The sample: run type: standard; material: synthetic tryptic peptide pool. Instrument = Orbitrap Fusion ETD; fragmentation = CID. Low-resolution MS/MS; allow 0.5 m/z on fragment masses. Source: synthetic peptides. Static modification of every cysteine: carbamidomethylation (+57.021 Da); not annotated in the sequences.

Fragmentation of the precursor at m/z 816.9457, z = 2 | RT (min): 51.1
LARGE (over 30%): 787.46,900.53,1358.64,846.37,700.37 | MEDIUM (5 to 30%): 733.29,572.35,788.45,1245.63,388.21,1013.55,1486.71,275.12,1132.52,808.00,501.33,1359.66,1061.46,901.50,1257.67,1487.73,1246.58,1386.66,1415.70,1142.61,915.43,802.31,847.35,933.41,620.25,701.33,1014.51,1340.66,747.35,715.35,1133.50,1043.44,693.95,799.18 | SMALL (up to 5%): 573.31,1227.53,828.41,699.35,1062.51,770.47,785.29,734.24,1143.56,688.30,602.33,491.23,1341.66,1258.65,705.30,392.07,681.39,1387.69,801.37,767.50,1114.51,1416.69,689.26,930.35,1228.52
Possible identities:
1. VFEDELLSQALLGAK, probability 0.99
Calculated monoisotopic mass: 1631.8770 Da | Precursor mass error: -0.1 ppm | Explained intensity: 93% | Cleavages seen: 14 of 14 | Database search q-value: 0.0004 | Residues the ladder does not order: none
Interpreted peaks: 275.12 [y(3)], 388.21 [y(4)], 491.23 [b(4)], 501.33 [y(5)], 572.35 [y(6)], 573.31 [y(6) isotope], 602.33 [b(5)-H2O], 620.25 [b(5)], 693.95 [y(13)++], 700.37 [y(7)], 701.33 [y(7) isotope], 705.30 [a(6)], 715.35 [b(6)-H2O], 733.29 [b(6)], 734.24 [b(6) isotope], 767.50 [y(14)++], 770.47 [y(8)-NH3], 787.46 [y(8)], 788.45 [y(8) isotope], 808.00 [precursor-H2O++], 828.41 [b(7)-H2O], 846.37 [b(7)], 847.35 [b(7) isotope], 900.53 [y(9)], 901.50 [y(9) isotope], 915.43 [b(8)-H2O], 933.41 [b(8)], 1013.55 [y(10)], 1014.51 [y(10) isotope], 1043.44 [b(9)-H2O], 1061.46 [b(9)], 1062.51 [b(9) isotope], 1114.51 [b(10)-H2O], 1132.52 [b(10)], 1133.50 [b(10) isotope], 1142.61 [y(11)], 1143.56 [y(11) isotope], 1227.53 [b(11)-H2O], 1245.63 [b(11)], 1246.58 [b(11) isotope], 1257.67 [y(12)], 1258.65 [y(12) isotope], 1340.66 [b(12)-H2O], 1358.64 [b(12)], 1359.66 [b(12) isotope], 1386.66 [y(13)], 1415.70 [b(13)], 1416.69 [b(13) isotope], 1486.71 [b(14)], 1487.73 [b(14) isotope]